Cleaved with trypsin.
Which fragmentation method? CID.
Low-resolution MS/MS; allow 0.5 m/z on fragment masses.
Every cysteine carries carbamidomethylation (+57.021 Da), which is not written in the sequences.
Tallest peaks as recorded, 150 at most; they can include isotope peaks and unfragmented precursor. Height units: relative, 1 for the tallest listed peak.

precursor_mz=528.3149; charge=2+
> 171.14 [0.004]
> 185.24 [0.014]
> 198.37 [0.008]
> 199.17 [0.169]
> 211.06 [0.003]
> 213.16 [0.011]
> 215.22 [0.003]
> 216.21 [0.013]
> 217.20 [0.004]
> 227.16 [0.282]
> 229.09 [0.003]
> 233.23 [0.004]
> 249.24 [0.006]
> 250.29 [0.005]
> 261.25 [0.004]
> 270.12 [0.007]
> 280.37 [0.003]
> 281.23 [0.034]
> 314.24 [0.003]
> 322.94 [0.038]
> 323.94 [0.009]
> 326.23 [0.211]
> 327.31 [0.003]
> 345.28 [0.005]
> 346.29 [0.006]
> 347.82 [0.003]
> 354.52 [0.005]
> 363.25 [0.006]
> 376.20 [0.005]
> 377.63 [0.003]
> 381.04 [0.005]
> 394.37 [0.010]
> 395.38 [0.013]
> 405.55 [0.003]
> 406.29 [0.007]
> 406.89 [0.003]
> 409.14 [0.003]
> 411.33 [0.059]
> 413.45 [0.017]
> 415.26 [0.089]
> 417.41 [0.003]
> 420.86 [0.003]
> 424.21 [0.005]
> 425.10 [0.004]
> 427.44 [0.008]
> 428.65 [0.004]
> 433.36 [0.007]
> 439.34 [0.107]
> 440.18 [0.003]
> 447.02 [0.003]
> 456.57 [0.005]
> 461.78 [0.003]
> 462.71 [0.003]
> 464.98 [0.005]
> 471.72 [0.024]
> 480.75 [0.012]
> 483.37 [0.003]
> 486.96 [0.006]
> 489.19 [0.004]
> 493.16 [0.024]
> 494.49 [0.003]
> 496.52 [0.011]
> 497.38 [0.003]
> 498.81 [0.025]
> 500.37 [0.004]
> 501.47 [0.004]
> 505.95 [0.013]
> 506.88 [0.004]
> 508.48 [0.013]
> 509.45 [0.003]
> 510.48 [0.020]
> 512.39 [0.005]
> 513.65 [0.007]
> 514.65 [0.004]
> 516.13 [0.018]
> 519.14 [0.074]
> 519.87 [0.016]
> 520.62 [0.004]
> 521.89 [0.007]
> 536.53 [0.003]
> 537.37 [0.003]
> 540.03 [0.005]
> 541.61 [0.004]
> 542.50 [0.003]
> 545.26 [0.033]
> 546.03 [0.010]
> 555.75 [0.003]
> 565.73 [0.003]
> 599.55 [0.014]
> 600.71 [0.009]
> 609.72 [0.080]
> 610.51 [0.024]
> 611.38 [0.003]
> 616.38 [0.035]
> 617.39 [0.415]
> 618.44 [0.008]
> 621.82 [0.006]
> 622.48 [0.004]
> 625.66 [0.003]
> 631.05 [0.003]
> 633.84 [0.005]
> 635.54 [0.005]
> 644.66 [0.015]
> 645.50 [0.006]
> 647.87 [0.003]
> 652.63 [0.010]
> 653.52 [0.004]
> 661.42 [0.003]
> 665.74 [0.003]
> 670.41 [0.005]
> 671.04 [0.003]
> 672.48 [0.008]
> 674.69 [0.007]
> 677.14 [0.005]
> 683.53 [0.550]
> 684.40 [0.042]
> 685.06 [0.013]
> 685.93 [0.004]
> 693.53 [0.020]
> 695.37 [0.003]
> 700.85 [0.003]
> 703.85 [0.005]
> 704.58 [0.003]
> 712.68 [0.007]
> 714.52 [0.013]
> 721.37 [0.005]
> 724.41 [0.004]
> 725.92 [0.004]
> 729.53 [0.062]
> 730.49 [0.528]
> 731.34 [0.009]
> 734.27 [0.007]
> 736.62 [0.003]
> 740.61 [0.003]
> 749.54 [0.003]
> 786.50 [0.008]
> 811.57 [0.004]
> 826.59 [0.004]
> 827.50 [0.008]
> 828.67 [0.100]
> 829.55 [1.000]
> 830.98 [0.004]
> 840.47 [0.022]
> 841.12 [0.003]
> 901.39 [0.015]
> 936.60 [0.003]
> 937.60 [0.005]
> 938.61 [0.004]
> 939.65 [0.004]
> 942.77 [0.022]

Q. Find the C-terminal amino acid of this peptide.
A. Residue: lysine (K).

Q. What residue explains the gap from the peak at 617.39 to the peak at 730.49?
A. The observed gap, 113.10, agrees with the residue mass of leucine or isoleucine (L/I), 113.08.

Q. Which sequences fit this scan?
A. {"LLVISPYDK(+8)": 0.99}

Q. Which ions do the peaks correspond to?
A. a2 at 199.17, b2 at 227.16, b3 at 326.23, a4 at 411.33, y3-H2O or y7(2+) at 415.26, b4 at 439.34, b4 isotope at 440.18, y8(2+) at 471.72, y5 at 617.39, y5 isotope at 618.44, y6 at 730.49, y6 isotope at 731.34, y7 at 829.55, y8 at 942.77

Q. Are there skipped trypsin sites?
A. Zero missed sites.

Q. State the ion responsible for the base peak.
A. m/z 829.55 represents y7, namely the last 7 residues (VISPYDK), charge 1+.

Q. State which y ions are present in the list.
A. y5, y6, y7 and y8.